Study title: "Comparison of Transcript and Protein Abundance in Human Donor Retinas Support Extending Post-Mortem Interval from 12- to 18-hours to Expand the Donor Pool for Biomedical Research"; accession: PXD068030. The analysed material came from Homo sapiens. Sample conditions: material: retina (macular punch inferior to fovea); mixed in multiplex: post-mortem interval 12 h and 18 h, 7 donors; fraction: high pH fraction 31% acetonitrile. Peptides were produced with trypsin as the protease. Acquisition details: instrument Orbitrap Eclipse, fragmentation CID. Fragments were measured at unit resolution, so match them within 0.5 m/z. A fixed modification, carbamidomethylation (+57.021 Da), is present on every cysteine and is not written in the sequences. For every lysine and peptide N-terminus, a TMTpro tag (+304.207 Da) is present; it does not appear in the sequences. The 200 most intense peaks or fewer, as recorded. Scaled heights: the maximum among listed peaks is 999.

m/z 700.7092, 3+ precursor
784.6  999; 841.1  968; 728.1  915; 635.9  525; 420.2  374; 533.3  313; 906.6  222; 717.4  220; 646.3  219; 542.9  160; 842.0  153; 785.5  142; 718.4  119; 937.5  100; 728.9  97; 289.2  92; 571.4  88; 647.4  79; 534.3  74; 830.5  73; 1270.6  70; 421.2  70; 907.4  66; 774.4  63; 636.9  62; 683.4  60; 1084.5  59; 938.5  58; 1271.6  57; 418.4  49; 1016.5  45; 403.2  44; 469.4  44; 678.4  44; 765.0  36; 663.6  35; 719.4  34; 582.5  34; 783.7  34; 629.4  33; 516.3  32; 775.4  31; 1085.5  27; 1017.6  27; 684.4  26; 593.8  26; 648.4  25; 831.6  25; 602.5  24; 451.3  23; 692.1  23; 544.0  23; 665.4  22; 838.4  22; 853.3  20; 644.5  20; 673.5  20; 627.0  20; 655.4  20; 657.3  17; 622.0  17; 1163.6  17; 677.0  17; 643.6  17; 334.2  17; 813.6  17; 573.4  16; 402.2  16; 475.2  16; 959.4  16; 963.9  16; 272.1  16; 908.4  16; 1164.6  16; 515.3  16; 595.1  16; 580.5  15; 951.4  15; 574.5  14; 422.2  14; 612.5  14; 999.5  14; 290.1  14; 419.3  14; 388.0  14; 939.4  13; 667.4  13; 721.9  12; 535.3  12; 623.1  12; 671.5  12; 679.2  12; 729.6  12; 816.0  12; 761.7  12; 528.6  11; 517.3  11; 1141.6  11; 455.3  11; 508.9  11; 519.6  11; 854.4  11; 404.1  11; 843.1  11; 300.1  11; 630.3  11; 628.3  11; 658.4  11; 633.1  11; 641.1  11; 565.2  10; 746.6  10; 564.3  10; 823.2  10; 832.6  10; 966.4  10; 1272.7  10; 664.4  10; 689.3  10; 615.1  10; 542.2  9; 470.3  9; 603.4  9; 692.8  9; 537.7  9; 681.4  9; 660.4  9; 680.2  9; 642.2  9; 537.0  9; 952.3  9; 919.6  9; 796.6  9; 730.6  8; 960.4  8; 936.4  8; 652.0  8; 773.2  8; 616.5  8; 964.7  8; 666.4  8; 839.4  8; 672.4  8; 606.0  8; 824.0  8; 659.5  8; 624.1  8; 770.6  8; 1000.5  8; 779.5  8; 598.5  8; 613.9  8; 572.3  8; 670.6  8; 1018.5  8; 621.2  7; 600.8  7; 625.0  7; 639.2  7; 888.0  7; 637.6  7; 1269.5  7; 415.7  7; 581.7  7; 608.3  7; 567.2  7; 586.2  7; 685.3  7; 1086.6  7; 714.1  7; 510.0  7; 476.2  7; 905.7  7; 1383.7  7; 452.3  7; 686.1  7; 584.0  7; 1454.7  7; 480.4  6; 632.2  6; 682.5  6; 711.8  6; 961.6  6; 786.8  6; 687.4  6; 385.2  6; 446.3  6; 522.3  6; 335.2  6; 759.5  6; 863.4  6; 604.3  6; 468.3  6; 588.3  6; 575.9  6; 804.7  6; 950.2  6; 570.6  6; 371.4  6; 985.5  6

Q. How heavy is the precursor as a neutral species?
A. Neutral mass: 2099.106 Da; formula: (m/z − 1.00728) × 3.

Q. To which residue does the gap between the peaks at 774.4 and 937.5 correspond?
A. The distance between the peaks is 163.1, which fits the residue mass of tyrosine (Y), 163.1.

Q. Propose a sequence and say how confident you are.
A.
1) LGPSDYFGEIALLMNR | 99%

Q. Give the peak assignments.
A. 289.2 [y2], 403.2 [y3-17], 404.1 [y3-17 iso1], 418.4 [b1], 419.3 [b1 iso1], 420.2 [y3], 421.2 [y3 iso1], 516.3 [y4-17], 517.3 [y4-17 iso1], 533.3 [y4], 534.3 [y4 iso1], 542.9 [b7(2+)], 571.4 [b8(2+)], 582.5 [y10(2+)], 629.4 [y5-17], 630.3 [y5-17 iso1], 635.9 [b9(2+)], 646.3 [y5], 647.4 [y5 iso1], 683.4 [b10-18(2+)], 717.4 [y6], 718.4 [y6 iso1], 728.1 [b11(2+)], 765.0 [y13(2+)], 774.4 [b5], 784.6 [b12(2+)], 830.5 [y7], 831.6 [y7 iso1], 841.1 [b13(2+)], 906.6 [b14(2+)], 937.5 [b6], 938.5 [b6 iso1], 1016.5 [y9], 1017.6 [y9 iso1], 1084.5 [b7], 1085.5 [b7 iso1], 1270.6 [b9], 1271.6 [b9 iso1]

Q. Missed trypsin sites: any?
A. It has none.